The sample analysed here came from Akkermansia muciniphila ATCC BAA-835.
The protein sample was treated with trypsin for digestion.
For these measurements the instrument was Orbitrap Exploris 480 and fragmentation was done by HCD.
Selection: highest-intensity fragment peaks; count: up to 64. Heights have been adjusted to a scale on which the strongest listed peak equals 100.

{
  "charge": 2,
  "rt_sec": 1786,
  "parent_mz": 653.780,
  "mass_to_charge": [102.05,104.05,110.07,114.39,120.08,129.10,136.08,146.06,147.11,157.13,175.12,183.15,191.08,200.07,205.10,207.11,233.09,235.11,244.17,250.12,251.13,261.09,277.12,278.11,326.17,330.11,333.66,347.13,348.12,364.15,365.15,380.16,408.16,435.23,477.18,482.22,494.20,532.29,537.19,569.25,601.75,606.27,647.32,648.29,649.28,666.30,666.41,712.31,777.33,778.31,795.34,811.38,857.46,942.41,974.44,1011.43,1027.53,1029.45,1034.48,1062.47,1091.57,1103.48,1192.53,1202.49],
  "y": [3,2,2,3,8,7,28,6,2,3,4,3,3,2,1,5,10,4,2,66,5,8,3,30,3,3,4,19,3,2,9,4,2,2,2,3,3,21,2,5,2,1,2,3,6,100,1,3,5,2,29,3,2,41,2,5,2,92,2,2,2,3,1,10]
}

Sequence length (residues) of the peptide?
A total of 11 residues.

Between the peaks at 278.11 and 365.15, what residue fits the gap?
The residue matching the gap of 87.04 is serine (S), residue mass 87.03.

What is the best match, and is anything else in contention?
NYSFEPSGFCR (secure, 99%)

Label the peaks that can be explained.
102.05 E immonium, 120.08 F immonium, 136.08 Y immonium, 175.12 y1, 205.10 internal GF, 207.11 internal SF-CO, 235.11 internal SF, 250.12 a2, 261.09 b2-NH3, 277.12 internal FE, 278.11 b2, 333.66 y6++, 347.13 b3-H2O, 348.12 b3-NH3, 364.15 internal SFE, 365.15 b3, 482.22 y4, 494.20 b4-H2O, 569.25 y5, 648.29 y6-H2O, 649.28 y6-NH3, 666.30 y6, 777.33 y7-H2O, 795.34 y7, 942.41 y8

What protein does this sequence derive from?
Vitamin B12-dependent ribonucleotide reductase (Amuc_1970, B2UNR7), residues 1043 to 1053.

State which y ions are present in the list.
y1, y4, y5, y6, y7 and y8.

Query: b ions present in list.
b2 and b3.